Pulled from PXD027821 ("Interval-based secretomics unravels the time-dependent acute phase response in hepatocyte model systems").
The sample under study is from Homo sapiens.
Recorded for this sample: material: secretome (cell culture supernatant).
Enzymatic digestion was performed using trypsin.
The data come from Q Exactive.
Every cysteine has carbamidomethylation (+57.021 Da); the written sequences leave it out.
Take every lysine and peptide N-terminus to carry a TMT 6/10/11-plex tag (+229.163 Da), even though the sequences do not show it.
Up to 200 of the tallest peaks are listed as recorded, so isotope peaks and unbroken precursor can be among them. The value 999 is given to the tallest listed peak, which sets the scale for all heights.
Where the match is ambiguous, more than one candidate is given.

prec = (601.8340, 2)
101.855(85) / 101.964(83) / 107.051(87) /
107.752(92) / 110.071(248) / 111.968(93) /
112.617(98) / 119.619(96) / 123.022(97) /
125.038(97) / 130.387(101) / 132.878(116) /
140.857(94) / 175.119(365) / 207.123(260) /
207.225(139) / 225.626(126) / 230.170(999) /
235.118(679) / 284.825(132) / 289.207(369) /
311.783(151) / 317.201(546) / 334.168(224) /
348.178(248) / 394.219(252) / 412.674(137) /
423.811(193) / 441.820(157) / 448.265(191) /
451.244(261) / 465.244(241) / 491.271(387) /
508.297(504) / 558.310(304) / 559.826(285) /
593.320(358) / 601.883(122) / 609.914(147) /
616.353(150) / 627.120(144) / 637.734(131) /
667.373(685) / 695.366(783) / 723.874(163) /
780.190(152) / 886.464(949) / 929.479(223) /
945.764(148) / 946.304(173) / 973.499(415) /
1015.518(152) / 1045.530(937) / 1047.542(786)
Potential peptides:
1. SPSGHPHVR: high, 95%
Mods: only the fixed ones
Molecular formula: C49[13C]4H84N17[15N]O14
Calculated monoisotopic mass: 1201.6519 Da
Precursor mass error: +1.3 ppm
Explained intensity: 48%
Cleavages seen: 5 of 8
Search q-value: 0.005
Species: Homo sapiens
Peak assignments: imm(H) (110.07), y1 (175.12), tag ion (230.17), a1 (289.21), b1 (317.20), y3-NH3 (394.22), b7^2 (465.24), y4-NH3 (491.27), y4 (508.30), b4 (558.31), parent-NH3^2 (593.32), a5 (667.37), b5 (695.37), y8 (886.46), b7 (929.48)